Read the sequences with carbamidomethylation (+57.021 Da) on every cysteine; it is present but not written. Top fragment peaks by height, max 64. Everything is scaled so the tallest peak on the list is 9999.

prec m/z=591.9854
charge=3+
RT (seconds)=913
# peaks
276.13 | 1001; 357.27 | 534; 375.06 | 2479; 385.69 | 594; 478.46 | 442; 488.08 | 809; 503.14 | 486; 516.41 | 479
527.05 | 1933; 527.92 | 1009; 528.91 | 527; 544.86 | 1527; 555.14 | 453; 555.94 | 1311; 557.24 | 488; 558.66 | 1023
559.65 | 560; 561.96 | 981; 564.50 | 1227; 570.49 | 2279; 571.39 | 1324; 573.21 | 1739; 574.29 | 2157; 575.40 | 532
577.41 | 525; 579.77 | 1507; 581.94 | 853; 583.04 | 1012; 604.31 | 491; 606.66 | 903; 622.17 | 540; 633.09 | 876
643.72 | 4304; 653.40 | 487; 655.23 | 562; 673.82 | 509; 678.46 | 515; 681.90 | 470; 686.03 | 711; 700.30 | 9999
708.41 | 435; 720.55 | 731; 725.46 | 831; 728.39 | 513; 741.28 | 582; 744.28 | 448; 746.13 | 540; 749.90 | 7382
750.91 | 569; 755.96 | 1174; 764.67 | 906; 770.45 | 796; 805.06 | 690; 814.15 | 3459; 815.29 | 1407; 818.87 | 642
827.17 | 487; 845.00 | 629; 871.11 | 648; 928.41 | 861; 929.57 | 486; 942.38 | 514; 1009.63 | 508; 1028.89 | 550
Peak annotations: 276.13 b2; 375.06 b3; 385.69 y8++; 488.08 b4; 544.86 y11++; 561.96 y6; 606.66 b11++; 633.09 y7; 643.72 y13++; 700.30 y14++; 749.90 y15++; 755.96 b15-H2O++; 764.67 b15++; 814.15 y16++ or b16++
Likeliest peptide: M[+15.9949]KVIVVGCTHAGTSAVK
Confidence in the match: almost certain, 99%
Lower-ranked matches: none
Modified residues: oxidation on M1
Chemical formula: C75H132N22O23S2
Precursor error: +3.7 ppm
Bond coverage: 8 of 16
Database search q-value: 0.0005

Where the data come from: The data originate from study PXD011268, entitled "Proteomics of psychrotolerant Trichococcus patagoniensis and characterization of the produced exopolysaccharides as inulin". Sample origin: Trichococcus patagoniensis. Experimental condition: strain: DSM 18806T; material: cells; treatment: growth at 30 °C; extract: French press lysate, in-gel tryptic digest; fraction: gel slice b. Protein cleavage by trypsin. Run on LTQ Orbitrap, fragmented with CID. Fragments were measured at unit resolution, so match them within 0.5 m/z.